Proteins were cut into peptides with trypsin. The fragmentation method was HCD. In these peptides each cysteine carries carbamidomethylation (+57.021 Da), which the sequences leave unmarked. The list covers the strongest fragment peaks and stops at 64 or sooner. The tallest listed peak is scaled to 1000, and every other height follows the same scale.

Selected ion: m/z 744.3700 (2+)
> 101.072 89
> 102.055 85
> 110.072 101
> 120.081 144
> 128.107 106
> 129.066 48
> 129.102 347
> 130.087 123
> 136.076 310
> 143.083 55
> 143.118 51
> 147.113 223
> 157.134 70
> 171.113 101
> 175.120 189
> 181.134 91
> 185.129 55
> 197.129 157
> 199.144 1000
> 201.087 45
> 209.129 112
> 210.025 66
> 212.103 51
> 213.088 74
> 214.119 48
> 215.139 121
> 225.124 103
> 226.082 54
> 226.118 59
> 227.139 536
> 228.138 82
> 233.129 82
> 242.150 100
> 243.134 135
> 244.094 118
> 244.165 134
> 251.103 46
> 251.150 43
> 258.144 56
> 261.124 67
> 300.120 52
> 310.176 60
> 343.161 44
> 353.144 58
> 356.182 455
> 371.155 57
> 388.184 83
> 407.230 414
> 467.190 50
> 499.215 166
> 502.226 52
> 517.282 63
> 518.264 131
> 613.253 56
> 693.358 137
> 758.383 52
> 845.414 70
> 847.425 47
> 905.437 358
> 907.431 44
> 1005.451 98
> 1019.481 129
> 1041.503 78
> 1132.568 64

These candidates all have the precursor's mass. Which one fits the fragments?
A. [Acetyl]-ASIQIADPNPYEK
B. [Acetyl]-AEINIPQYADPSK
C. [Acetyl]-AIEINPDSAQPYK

Answer: C, [Acetyl]-AIEINPDSAQPYK. A count of matched b and y ions gives 2 for A, 4 for B and 9 for C.

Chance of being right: 99%
Marked peaks:
imm Q	101.072
imm E	102.055
y1-18	129.102
y1-17	130.087
imm Y	136.076
y1	147.113
a2	199.144
b2-18	209.129
internal-NP	212.103
internal-PD	213.088
internal-IE-28	215.139
internal-IE-18	225.124
internal-QP	226.118
b2	227.139
internal-PY-28	233.129
internal-IE	243.134
internal-PY	261.124
internal-PDS	300.120
y2	310.176
b3	356.182
internal-PDSA	371.155
y3	407.230
internal-PDSAQ	499.215
y4-17	518.264
y6	693.358
y8	905.437
y9	1019.481
y10	1132.568